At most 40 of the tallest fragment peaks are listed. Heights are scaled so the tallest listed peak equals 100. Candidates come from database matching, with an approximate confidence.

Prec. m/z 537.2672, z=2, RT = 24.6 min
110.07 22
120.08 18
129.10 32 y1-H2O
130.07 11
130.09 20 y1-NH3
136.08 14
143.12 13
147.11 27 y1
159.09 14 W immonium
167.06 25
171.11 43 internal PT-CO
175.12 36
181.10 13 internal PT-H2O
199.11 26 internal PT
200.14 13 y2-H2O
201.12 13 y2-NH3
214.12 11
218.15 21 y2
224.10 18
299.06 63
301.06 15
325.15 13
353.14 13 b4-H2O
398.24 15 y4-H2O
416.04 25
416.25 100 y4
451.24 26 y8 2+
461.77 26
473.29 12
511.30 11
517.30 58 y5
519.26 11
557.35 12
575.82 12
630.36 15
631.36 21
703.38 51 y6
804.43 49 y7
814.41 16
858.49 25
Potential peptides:
#1 DGPTWTPTAK [0.99]
Molecular formula: C48H72N12O16; Monoisotopic mass: 1072.5189 Da; Precursor mass error: +0.9 ppm; Share of listed intensity explained: 54%; Backbone bonds with an ion: 7 of 9; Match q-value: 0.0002; Measured neutral mass: 1072.520 Da

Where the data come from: The enzyme used for digestion was trypsin. For these measurements the instrument was Q Exactive.